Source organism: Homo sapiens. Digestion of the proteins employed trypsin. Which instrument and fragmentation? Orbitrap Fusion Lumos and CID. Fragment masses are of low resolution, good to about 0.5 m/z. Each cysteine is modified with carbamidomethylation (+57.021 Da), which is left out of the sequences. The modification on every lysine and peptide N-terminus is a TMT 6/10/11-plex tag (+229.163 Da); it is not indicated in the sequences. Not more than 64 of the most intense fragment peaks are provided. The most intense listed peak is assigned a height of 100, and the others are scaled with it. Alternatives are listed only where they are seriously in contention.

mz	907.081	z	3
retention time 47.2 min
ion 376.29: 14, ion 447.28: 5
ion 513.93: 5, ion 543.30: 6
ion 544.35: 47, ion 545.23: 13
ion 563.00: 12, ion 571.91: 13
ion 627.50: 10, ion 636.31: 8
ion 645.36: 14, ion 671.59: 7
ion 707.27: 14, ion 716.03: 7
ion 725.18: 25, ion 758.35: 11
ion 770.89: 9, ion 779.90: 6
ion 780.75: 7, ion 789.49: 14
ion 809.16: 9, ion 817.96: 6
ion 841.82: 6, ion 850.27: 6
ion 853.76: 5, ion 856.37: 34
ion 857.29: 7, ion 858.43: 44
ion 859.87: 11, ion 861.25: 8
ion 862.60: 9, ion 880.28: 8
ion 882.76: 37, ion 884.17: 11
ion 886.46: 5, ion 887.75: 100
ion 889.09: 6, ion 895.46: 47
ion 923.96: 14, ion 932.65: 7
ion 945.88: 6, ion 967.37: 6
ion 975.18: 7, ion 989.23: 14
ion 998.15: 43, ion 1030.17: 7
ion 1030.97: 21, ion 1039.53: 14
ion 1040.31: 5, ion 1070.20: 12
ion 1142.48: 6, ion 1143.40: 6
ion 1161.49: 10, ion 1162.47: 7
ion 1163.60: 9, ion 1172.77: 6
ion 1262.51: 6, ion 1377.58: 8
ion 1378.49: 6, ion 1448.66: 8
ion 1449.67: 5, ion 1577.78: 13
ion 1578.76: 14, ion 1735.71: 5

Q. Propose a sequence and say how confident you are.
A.
  ASWASENGETDAEGTQMT[Phospho]PAK, secure

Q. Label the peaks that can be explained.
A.
mz,ion
376.29,y1
447.28,y2
543.30,y7²⁺
544.35,y3
545.23,y3 iso1
571.91,y8²⁺
636.31,y9²⁺
645.36,b4
707.27,y4-H2O
716.03,b12-H2O²⁺
725.18,b12²⁺ or y4
758.35,y5-H3PO4
770.89,y12-H2O²⁺
779.90,y12²⁺
789.49,b13²⁺
817.96,b14²⁺
856.37,y5
857.29,y5 iso1
859.87,b15-H2O²⁺ or b15-NH3²⁺
886.46,y6-H3PO4
932.65,b16²⁺
967.37,y6-NH3
989.23,y17-H3PO4²⁺ or b17-H2O²⁺
998.15,b17²⁺
1039.53,b18-H3PO4²⁺
1142.48,y8
1161.49,b9
1162.47,b9 iso1
1163.60,b20-H2O²⁺
1172.77,b20²⁺
1262.51,b10
1377.58,b11
1378.49,b11 iso1
1448.66,b12
1449.67,b12 iso1
1577.78,b13
1578.76,b13 iso1
1735.71,b15

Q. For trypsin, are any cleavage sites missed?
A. None present.

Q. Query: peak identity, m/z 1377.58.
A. m/z 1377.58 is due to b11, that is, the first 11 residues (ASWASENGETD), charge 1+.

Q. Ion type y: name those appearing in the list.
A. y1, y2, y3, y5, y7, y8, y9 and y12.